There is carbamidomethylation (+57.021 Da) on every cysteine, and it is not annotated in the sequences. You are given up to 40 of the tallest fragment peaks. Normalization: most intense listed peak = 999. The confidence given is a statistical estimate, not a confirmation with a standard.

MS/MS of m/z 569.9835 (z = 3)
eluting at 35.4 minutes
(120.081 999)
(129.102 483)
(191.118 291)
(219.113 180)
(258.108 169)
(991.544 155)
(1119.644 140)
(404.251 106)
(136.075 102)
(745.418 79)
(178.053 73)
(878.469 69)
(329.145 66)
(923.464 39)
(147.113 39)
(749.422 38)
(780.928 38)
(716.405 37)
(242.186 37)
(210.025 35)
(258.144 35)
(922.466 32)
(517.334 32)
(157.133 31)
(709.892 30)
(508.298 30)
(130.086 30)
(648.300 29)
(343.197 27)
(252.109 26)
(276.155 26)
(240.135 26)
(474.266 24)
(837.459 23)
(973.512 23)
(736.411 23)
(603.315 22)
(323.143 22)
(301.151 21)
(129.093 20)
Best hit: FAADAIKLETMIKEK, confident, 99%
Modified residues: none | Chemical formula: C77H130N18O23S | Precursor mass error: +0.6 ppm | Backbone bonds with an ion: 9 of 14 | Order not fixed by the main ion series: F1-A2, A3-I6, T10-M11
Fragment matches: y1 at 147.113, y2 at 276.155, y3 at 404.251, y4 at 517.334, y6 at 749.422, y7 at 878.469, y8 at 991.544, y9 at 1119.644, y13 2+ at 745.418, b2 at 219.113, y1-H2O at 129.102, y1-NH3 at 130.086, y2-H2O at 258.144, y13-H2O 2+ at 736.411, a2 at 191.118, internal IK at 242.186, internal AAD at 258.108, internal AADA at 329.145, imm. F at 120.081

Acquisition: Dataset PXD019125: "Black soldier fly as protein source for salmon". Sample: Salmo salar. Sample conditions: material: skin mucus; time: 7 weeks of feeding. Enzymatic digestion was performed using trypsin. Fragment spectra were generated by HCD and measured on Q Exactive.